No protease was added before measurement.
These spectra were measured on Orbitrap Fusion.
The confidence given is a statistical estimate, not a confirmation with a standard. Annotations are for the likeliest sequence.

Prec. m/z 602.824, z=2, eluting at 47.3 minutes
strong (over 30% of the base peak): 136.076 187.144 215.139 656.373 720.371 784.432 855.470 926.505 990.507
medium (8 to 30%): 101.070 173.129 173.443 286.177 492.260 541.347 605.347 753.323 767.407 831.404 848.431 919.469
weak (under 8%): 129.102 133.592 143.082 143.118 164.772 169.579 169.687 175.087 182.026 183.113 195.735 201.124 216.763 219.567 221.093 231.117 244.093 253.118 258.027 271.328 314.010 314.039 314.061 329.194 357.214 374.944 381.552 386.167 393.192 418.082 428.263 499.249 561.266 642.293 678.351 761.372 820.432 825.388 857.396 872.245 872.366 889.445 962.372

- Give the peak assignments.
  y3 +M(ox)RA	393.192
y4 +V	492.260
y5 +L	605.347
y6 +D	720.371
y7 +Q	848.431
y8 +A	919.469
y9 +A	990.507
b2 +TL	215.139
b3 +A	286.177
b4 +A	357.214
y3-CH4SO	329.194
y4-CH4SO	428.263
y5-CH4SO	541.347
y6-CH4SO	656.373
y7-CH4SO	784.432
y7-NH3	831.404
y8-CH4SO	855.470
y9-CH4SO	926.505
a2	187.144
AA internal	143.082
QD internal	244.093
AAQD internal	386.167
Imm-Q	101.070

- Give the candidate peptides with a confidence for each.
  1. TLAAQDLVM(ox)RA (confidence 0.99)

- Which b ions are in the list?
  b2, b3 and b4.

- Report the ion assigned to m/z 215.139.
  The m/z 215.139 peak is b2, meaning the first 2 residues (TL), charge 1+.